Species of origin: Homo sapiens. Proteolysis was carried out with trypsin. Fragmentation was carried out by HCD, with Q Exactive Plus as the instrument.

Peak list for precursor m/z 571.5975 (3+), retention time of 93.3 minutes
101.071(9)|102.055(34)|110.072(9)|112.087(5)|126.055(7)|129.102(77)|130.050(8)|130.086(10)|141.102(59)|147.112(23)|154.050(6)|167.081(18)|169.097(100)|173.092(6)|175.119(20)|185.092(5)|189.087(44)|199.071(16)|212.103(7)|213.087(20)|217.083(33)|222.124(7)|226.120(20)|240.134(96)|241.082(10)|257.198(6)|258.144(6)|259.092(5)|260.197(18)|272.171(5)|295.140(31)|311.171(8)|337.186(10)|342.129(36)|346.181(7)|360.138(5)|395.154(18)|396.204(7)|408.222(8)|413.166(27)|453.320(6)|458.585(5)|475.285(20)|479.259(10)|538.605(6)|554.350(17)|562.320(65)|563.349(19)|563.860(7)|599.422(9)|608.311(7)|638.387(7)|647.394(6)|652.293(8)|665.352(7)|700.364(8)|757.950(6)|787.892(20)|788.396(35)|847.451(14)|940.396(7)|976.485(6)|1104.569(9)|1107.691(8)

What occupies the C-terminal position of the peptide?
K, lysine.

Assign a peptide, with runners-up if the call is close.
SES[+79.9663]PQKEDGLSSQLK
Match confidence: 0.90
Alternative assignments: S[+79.9663]ESPQKEDGLSSQLK (prob. 0.05)
The site of the modification is ambiguous.

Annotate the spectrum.
  240.134 internal GLS-H2O
  129.102 y_1-H2O
  562.320 y_5
  189.087 a_2
  102.055 E immonium
  217.083 b_2
  147.112 y_1
  475.285 y_4
  260.197 y_2
  199.071 b_2-H2O
  847.451 y_8
  130.086 y_1-NH3
  101.071 Q immonium
  665.352 y_12++
  940.396 b_9-H3PO4
  608.311 y_11-NH3++
  258.144 internal GLS
  976.485 y_9
  360.138 b_6-H2O++

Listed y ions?
y1, y2, y4, y5, y8, y9 and y12.

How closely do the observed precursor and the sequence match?
From the calculated m/z, 571.5961, an error of +2.4 ppm follows.

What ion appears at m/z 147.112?
The signal at m/z 147.112 corresponds to y_1, namely the last residue (K), charge 1+.